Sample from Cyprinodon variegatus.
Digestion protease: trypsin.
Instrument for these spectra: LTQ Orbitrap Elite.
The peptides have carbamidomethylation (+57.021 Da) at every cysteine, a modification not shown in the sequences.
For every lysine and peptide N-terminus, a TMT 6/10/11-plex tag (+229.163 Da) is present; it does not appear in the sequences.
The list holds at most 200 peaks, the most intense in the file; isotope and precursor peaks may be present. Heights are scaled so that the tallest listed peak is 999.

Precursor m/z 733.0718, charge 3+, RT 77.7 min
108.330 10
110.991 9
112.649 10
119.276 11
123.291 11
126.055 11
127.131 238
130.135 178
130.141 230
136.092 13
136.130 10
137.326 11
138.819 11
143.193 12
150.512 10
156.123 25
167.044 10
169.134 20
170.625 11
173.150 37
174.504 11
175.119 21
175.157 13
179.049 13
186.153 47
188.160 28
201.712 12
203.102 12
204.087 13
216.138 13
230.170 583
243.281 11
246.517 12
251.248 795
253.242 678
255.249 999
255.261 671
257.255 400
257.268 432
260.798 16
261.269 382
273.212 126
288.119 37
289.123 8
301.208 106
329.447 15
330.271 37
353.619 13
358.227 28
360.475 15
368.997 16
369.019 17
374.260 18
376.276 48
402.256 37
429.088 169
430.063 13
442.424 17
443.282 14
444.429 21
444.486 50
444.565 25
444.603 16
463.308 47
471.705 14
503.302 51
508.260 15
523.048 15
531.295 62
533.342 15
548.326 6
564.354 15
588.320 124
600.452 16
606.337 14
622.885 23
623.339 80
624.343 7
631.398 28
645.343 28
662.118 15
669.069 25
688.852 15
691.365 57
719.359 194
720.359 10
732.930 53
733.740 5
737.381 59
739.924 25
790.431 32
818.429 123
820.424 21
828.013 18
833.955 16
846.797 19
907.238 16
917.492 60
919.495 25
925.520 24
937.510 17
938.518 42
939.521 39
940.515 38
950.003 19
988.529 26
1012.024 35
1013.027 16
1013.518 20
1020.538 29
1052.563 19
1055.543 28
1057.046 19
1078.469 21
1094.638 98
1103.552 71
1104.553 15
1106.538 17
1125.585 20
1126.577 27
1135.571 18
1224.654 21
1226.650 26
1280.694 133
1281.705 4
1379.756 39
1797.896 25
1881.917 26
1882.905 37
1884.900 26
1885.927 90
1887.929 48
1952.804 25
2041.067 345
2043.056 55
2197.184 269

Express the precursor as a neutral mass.
Subtract 1.00728 from the m/z and multiply the result by 3: 2196.194 Da.

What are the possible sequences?
  ATEGMVVADKNCSK 99%

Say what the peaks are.
127.131 is tag reporter; 130.135 is tag reporter; 130.141 is tag reporter; 230.170 is cleaved tag; 273.212 is a1; 301.208 is b1; 374.260 is a2; 376.276 is y1; 402.256 is b2; 463.308 is y2; 503.302 is a3; 531.295 is b3; 588.320 is b4; 623.339 is y3; 624.343 is y3 M+1; 691.365 is a5; 719.359 is b5; 720.359 is b5 M+1; 737.381 is y4; 739.924 is y9++; 790.431 is a6; 818.429 is b6; 833.955 is y11++; 917.492 is b7; 988.529 is b8; 1094.638 is y5; 1103.552 is b9; 1104.553 is b9 M+1; 1280.694 is y7; 1281.705 is y7 M+1; 2197.184 is prec